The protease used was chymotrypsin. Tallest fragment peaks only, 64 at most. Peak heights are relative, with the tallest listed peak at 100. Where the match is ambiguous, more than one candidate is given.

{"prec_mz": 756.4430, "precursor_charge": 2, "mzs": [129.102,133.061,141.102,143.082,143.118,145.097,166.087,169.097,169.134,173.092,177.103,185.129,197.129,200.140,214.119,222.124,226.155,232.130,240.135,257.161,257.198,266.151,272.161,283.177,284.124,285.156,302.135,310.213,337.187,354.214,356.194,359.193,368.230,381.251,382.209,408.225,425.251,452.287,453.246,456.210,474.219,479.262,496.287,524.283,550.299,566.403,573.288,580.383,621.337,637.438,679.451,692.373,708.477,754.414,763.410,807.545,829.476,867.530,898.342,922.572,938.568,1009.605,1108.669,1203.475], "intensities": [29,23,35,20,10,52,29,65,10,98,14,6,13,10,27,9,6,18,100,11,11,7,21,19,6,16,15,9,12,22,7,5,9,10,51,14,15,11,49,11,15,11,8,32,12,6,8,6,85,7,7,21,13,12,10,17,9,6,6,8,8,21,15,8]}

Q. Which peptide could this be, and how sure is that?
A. TAVSDVKKPVIAAVN (almost certain, 99%)

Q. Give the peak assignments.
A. y1+ +N at 133.061; y2+ +V at 232.130; b2+ +TA at 173.092; b3+ +V at 272.161; b4+ +S at 359.193; b5+ +D at 474.219; b6+ +V at 573.288; b8+ +KK at 829.476; y2-H2O+ at 214.119; y3-H2O+ at 285.156; y4-H2O+ at 356.194; y9-NH3+ at 922.572; b5-H2O+ at 456.210; a2+ at 145.097; int VSD-H2O at 284.124; int VSD at 302.135; int PVI at 310.213; int PVIA at 381.251; int PVIAA at 452.287

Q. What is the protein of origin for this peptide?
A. Probable enoyl-CoA hydratase, mitochondrial (ech-6, P34559), residues 119 to 133.

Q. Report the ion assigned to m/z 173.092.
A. The annotation at m/z 173.092 is b2+, which stands for the first 2 residues (TA), charge 1+.